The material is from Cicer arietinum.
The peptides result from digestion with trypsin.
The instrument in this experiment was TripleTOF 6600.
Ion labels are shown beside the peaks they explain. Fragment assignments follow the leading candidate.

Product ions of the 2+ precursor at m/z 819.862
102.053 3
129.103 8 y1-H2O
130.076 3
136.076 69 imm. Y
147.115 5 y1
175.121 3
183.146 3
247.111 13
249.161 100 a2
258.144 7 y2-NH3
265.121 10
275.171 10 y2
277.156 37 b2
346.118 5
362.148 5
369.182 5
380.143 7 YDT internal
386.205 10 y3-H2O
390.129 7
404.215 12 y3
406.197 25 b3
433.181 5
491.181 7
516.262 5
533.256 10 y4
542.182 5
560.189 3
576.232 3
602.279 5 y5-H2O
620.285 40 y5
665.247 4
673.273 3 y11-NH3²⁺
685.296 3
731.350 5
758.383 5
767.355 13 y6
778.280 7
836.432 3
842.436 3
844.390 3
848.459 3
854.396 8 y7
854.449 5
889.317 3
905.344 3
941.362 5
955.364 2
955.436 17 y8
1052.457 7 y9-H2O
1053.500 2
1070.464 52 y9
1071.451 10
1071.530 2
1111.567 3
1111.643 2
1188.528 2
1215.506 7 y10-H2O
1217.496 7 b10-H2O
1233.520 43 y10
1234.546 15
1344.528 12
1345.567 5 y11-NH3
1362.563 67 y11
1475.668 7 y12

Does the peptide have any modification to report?
No modifications to list.

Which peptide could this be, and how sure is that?
YIEYDTSFSEEQK
Reliability: 0.99
Could also be: none in contention

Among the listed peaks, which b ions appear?
b2 and b3.

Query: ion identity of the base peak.
m/z 249.161 is due to a2, that is, the first 2 residues (YI), charge 1+, minus CO.

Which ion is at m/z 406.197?
You are looking at b3 at m/z 406.197, which corresponds to the first 3 residues (YIE), charge 1+.